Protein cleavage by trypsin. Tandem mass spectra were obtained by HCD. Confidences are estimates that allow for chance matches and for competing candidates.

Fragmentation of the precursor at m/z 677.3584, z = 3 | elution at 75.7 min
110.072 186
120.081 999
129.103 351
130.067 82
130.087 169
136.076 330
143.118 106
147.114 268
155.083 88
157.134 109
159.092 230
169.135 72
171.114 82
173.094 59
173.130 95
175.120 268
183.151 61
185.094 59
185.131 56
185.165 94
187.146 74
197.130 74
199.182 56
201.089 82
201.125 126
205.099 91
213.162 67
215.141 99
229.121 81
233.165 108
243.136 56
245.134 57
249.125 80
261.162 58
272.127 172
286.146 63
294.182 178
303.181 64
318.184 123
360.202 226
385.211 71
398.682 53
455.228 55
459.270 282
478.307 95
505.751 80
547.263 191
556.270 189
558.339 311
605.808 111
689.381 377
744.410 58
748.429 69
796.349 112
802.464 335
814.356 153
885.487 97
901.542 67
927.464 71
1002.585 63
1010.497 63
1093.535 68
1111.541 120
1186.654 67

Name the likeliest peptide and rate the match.
1. VPDENASTITTVLMVVGAGR	firm

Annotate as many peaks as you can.
169.135 a2 | 175.120 y1 | 197.130 b2 | 303.181 y3 | 360.202 y4 | 459.270 y5 | 558.339 y6 | 689.381 y7 | 796.349 b8-18 | 802.464 y8 | 814.356 b8 | 901.542 y9 | 1002.585 y10 | 1010.497 b10-18 | 1111.541 b11-18

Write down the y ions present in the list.
y1, y3, y4, y5, y6, y7, y8, y9 and y10.

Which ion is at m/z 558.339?
Identity of m/z 558.339: y6 - the last 6 residues (VVGAGR), charge 1+.